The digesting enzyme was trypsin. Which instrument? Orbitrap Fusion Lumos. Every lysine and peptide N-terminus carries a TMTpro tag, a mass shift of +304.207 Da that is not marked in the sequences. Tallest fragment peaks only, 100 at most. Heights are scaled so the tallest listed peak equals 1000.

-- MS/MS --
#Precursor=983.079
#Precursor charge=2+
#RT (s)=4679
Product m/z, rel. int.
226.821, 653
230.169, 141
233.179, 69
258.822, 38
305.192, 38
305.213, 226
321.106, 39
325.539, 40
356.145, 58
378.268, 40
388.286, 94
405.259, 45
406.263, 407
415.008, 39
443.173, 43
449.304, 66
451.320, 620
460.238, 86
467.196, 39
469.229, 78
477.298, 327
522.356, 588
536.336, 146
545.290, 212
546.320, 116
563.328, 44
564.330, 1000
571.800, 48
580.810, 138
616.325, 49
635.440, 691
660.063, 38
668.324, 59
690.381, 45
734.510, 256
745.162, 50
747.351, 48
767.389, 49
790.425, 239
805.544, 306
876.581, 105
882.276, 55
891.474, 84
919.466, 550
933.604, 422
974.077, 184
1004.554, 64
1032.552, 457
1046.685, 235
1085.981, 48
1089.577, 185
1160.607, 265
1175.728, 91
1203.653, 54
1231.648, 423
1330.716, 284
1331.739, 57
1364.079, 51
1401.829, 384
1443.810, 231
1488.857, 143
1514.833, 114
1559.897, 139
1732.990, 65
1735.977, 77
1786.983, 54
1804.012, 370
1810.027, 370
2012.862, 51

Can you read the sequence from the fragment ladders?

Precursor record: m/z 983.079 | charge 2+ | neutral mass 1964.143 Da.

Reading from the C-terminal end, the y series starts at water plus a proton (19.018):
y1 451.320: +432.302 = K(+304.21)
y2 522.356: +71.036 = A
y3 635.440: +113.084 = L/I
y4 734.510: +99.070 = V
y5 805.544: +71.034 = A
y6 876.581: +71.037 = A
y7 933.604: +57.023 = G
y8 1046.685: +113.081 = L/I
y9 1175.728: +129.043 = E
y11 1401.829: +226.101 = a gap that fits E + P (order open)
y12 1488.857: +87.028 = S
y13 1559.897: +71.040 = A
Remainder from the last y ion to MH+: 405.25 = T with the terminal +304.21

b ladder from the N-terminus, baseline proton = 1.007:
b1 406.263: +405.256 = T with the terminal +304.21
b2 477.298: +71.035 = A
b3 564.330: +87.032 = S
b5 790.425: +226.095 = a gap that fits E + P (order open)
b6 919.466: +129.041 = E
b7 1032.552: +113.086 = L/I
b8 1089.577: +57.025 = G
b9 1160.607: +71.030 = A
b10 1231.648: +71.041 = A
b11 1330.716: +99.068 = V
b12 1443.810: +113.094 = L/I
b13 1514.833: +71.023 = A
The gap from the last b ion to the whole peptide (MH+, less water) is 432.31, which corresponds to K(+304.21)

Sequence with mass gaps: TAS[gap 226.095]ELGAAVLAK. Mass does not tell L from I, so L stands for either.

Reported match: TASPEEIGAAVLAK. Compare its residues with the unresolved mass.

Gap 226.095 -> PE (226.095)
Peptide mass: 1964.144 Da (calculated).

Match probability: 99%
Peak annotations: 451.32 [y1]; 522.36 [y2]; 635.44 [y3]; 734.51 [y4]; 805.54 [y5]; 876.58 [y6]; 933.60 [y7]; 1046.69 [y8]; 1175.73 [y9]; 1401.83 [y11]; 1488.86 [y12]; 1559.90 [y13]; 406.26 [b1]; 477.30 [b2]; 564.33 [b3]; 790.43 [b5]; 919.47 [b6]; 1032.55 [b7]; 1089.58 [b8]; 1160.61 [b9]; 1231.65 [b10]; 1330.72 [b11]; 1443.81 [b12]; 1514.83 [b13]; 546.32 [b3-H2O]; 378.27 [a1]; 449.30 [a2]; 536.34 [a3]; 891.47 [a6]; 1004.55 [a7]; 1203.65 [a10]; 974.08 [p-H2O(2+)]; 356.15 [int PEE]; 469.23 [int PEEI]; 305.21 [cleaved tag]